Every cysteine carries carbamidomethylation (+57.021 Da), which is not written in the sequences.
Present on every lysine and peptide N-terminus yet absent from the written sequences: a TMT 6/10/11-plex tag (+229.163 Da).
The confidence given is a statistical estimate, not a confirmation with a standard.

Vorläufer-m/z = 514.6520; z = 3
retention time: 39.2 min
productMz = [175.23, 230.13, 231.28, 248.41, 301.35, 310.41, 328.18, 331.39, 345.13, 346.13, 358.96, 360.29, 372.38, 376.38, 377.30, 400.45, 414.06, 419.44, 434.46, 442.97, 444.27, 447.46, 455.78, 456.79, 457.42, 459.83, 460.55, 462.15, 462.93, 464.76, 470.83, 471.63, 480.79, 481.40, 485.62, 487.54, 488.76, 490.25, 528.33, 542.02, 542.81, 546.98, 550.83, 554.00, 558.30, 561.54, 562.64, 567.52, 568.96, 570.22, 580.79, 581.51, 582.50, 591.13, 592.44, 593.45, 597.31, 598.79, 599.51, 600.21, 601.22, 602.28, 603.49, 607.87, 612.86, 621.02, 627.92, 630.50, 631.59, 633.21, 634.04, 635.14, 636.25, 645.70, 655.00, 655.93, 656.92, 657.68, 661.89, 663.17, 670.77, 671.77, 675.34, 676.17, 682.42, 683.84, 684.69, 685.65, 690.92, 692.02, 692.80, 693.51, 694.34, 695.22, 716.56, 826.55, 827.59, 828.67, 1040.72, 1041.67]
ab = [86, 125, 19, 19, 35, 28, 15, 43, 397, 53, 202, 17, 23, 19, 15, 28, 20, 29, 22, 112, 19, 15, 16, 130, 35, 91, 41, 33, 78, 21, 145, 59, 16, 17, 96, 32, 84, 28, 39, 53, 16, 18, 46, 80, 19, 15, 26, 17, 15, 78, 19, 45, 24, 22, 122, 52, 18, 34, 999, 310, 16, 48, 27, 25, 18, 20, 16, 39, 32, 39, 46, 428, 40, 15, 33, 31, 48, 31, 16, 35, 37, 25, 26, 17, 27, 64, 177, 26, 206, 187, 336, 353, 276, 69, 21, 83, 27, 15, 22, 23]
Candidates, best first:
  EKPVGLDAVR, 99%
Modified residues: only the fixed ones
Precursor mass error: -0.1 ppm
Share of listed intensity explained: 37%
Cleavages seen: 7 of 9
Protein: Uncharacterized protein (PECAL_6P09880, A0A8J2WSR2)
Organism: Pelagomonas calceolata
Marked peaks:
599.51: b7^2+
635.14: b8^2+
345.13: y3
358.96: b2^2+ or b1
684.69: b9^2+
456.79: b4^2+
592.44: y9^2+
485.62: b5^2+
175.23: y1
826.55: y8
827.59: y8 isotope

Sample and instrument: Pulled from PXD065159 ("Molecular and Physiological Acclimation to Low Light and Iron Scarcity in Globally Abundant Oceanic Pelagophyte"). The biological source of the sample is Pelagomonas calceolata. Experimental condition: strain: CCMP1756; material: cells; medium: Aquil synthetic seawater; mixed conditions: iron replete, deplete and resupply at high and low light, day and night, plus pooled reference; fraction: 9. The proteins had been digested by trypsin. The fragmentation method was CID, and the measurements were made on LTQ Orbitrap Velos. Low-resolution MS/MS; allow 0.5 m/z on fragment masses.